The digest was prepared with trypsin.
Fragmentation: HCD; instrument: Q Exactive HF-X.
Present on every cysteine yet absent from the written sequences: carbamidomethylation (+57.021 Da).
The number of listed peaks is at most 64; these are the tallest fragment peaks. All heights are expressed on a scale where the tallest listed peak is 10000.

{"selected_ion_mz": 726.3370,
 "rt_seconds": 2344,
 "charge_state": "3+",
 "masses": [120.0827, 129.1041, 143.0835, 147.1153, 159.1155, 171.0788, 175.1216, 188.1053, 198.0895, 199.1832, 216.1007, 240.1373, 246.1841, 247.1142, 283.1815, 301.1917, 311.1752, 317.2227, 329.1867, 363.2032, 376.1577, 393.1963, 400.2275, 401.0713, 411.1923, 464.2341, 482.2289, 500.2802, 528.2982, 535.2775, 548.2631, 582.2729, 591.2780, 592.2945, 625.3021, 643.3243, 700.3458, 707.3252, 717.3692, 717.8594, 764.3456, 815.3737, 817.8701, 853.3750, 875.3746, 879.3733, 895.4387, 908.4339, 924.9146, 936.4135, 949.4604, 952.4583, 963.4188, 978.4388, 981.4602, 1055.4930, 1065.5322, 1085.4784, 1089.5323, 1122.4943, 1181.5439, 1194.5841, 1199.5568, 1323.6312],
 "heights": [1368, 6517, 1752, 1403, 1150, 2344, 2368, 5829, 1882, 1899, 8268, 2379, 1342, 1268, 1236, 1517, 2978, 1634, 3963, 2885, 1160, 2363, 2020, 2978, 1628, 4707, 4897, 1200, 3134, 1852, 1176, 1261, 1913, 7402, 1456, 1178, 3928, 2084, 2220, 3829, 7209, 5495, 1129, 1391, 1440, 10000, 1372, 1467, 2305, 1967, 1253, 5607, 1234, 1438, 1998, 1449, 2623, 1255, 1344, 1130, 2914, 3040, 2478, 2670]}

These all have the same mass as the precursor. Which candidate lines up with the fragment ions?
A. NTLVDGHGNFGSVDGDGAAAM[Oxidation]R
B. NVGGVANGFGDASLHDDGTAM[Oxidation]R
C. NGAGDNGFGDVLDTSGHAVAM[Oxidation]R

It is A, NTLVDGHGNFGSVDGDGAAAM[Oxidation]R. Count the b and y ions that match: 17 for A, 2 for B and 3 for C.

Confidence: confident, 99%
Labelled peaks: 120.0827 = immonium F; 143.0835 = internal AA; 175.1216 = y1; 188.1053 = a2; 198.0895 = b2-H2O; 216.1007 = b2; 301.1917 = a3; 311.1752 = b3-H2O; 329.1867 = b3; 393.1963 = y3; 464.2341 = y4; 528.2982 = y6-CH4SO; 535.2775 = y5; 591.2780 = b12-H2O²⁺; 592.2945 = y6; 643.3243 = y7-CH4SO; 700.3458 = y8-CH4SO; 707.3252 = y7; 764.3456 = y8; 815.3737 = y9-CH4SO; 817.8701 = y17²⁺; 875.3746 = y18²⁺; 879.3733 = y9; 908.4339 = b9; 924.9146 = y19²⁺; 949.4604 = y20-CH4SO²⁺; 978.4388 = y10; 981.4602 = y20²⁺; 1055.4930 = b10; 1122.4943 = y12; 1181.5439 = b12-H2O; 1199.5568 = b12
Probably mixed in: KEELGGNVFDSTR (2+), giving 363.2032 = y3; 500.2802 = b4; 625.3021 = y5; 895.4387 = y8; 952.4583 = y9; 1089.5323 = b10; 1194.5841 = y11; 1323.6312 = y12